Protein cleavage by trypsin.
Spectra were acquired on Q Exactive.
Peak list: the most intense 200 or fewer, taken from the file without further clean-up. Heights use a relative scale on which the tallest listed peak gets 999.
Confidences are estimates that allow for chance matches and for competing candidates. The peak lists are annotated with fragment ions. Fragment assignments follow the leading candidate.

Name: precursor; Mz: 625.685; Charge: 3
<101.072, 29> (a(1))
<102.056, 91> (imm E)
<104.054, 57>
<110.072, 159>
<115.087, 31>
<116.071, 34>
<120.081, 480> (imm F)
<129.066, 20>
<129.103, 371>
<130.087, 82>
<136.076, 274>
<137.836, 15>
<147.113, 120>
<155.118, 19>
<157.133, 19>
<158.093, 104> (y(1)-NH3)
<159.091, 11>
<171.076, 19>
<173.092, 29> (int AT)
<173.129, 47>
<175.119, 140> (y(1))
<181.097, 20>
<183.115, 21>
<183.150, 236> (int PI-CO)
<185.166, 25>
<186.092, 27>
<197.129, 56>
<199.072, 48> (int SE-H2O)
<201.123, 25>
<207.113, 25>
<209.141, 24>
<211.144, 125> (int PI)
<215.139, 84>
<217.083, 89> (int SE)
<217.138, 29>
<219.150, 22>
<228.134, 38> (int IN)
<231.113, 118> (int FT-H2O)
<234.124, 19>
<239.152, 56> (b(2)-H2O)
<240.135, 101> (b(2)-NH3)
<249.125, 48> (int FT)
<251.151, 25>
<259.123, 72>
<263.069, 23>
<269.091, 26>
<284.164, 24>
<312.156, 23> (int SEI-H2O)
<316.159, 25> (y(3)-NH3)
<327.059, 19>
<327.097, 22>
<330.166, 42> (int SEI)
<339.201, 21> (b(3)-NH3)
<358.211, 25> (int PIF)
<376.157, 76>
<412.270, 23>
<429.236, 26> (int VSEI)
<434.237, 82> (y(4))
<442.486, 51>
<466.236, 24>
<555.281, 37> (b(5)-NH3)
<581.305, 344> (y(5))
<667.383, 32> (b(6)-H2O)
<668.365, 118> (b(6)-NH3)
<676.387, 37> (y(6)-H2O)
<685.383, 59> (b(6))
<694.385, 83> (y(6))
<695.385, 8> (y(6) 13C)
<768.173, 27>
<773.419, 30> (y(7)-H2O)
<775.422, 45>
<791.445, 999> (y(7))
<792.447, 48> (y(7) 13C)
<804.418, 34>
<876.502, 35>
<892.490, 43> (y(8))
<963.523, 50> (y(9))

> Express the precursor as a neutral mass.
A neutral mass of 1874.033 Da follows from (m/z − 1.00728) × 3.

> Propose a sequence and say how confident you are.
QKVSEIINATPIFTASR - firm

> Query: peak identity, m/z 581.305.
m/z 581.305, ion y(5), the last 5 residues (FTASR), charge 1+.

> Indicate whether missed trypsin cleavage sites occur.
The number of missed sites is 1: after K2.

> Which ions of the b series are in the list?
b6.

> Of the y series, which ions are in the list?
y1, y4, y5, y6, y7, y8 and y9.